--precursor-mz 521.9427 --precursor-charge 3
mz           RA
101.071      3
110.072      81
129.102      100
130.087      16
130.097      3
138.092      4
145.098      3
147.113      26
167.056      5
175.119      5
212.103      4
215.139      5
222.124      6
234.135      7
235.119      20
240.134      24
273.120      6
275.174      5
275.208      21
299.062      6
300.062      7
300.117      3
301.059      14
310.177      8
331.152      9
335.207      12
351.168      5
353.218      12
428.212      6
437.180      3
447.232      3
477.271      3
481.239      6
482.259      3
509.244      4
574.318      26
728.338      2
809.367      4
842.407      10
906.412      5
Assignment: (pyro)-QKLESGQVHPSDKK
Reliability: firm, 99%
Modifications: cyclisation to pyroglutamate on the N-terminus | Molecular formula: C67H110N20O23 | Precursor error: +0.6 ppm | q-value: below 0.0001 | From protein: tRNA-2-methylthio-N(6)-dimethylallyladenosine synthase (miaB, O31778) | Position in protein: 5-18 | Organism: Bacillus subtilis | Precursor neutral mass: 1562.806 Da | Stretches of unproven order: Q1-K2, S5-H9, S11-D12
Fragment assignments: 147.11: y1; 275.21: y2; 477.27: y4; 574.32: y5; 240.13: b2; 353.22: b3; 482.26: b4; 129.10: y1-H2O; 130.09: y1-NH3; 222.12: b2-H2O; 335.21: b3-H2O; 235.12: internal HP; 273.12: internal SGQ; 300.12: internal PSD; 428.21: internal PSDK; 437.18: internal HPSD; 101.07: immonium Q; 110.07: immonium H

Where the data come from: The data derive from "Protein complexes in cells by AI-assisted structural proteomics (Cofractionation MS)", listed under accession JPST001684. The sample under study is from Bacillus subtilis subsp. subtilis str. 168. Sample details: strain: 168. Digestion: trypsin. What were the spectra measured on? Q Exactive.